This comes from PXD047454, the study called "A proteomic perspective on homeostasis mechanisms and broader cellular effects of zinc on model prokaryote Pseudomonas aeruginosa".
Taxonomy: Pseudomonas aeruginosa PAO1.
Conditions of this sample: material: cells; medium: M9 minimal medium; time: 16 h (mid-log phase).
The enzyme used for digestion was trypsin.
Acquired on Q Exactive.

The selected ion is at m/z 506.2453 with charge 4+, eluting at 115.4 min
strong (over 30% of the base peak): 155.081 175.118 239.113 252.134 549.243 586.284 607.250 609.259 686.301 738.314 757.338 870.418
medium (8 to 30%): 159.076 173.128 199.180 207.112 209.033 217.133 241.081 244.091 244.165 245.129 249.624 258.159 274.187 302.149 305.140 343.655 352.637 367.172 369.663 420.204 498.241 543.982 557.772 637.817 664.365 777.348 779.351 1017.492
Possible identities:
1. THQNQELGPFIAHEMNR | 99%
Formula: C86H132N28O27S; Monoisotopic mass: 2020.9537 Da; Error: -0.8 ppm; Matched intensity: 63%; Bond coverage: 13 of 16; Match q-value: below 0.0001; Taxon: Pseudomonas aeruginosa; Neutral mass: 2020.952 Da
Peaks accounted for: 175.118 -> y1, 420.204 -> y3, 549.243 -> y4, 686.301 -> y5, 343.655 -> y5²⁺, 757.338 -> y6, 870.418 -> y7, 1017.492 -> y8, 557.772 -> y9²⁺, 586.284 -> y10²⁺, 239.113 -> b2, 367.172 -> b3, 305.140 -> b5²⁺, 738.314 -> b6, 369.663 -> b6²⁺, 155.081 -> int(GP), 217.133 -> int(PF-CO), 245.129 -> int(PF), 302.149 -> int(GPF)